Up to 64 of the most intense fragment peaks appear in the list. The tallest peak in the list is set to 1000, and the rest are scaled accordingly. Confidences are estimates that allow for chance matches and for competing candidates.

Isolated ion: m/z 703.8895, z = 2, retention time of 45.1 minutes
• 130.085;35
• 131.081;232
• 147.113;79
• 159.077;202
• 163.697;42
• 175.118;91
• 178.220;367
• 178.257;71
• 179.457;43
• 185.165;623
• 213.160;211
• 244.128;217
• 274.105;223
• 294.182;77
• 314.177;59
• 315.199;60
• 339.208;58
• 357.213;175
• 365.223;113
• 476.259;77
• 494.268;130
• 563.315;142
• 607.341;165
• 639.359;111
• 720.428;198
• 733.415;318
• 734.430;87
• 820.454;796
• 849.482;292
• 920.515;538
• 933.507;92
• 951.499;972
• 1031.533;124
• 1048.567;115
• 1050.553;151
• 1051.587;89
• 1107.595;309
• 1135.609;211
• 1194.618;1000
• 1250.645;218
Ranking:
#1 LVSGVMSGITSSLR, high, 99%
Molecular formula: C59H107N17O20S
Theoretical neutral mass: 1405.7599 Da
Precursor mass error: +3.2 ppm
Intensity explained: 56%
Backbone bonds with an ion: 8 of 13
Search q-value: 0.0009
Order taken from the database: L1-V2, G8-I9, T10-L13
Peaks accounted for: 175.118 -> y1, 185.165 -> a2, 213.160 -> b2, 244.128 -> internal VSG, 339.208 -> b4-H2O, 357.213 -> b4, 476.259 -> y9++, 563.315 -> y5, 733.415 -> y7, 820.454 -> y8, 951.499 -> y9, 1050.553 -> y10, 1107.595 -> y11, 1194.618 -> y12
Probable second peptide in the scan: SADSQAEILEAFK [z=2] - 147.113 -> y1, 159.077 -> b2, 274.105 -> b3, 294.182 -> y2, 607.341 -> y5, 720.428 -> y6, 920.515 -> y8, 1048.567 -> y9

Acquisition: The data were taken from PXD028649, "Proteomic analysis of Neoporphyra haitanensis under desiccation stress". Taxon: Pyropia haitanensis. The sample: material: thalli; treatment: hydrated (control). The protease used was trypsin. MS/MS on Orbitrap Fusion Lumos, fragmentation by HCD.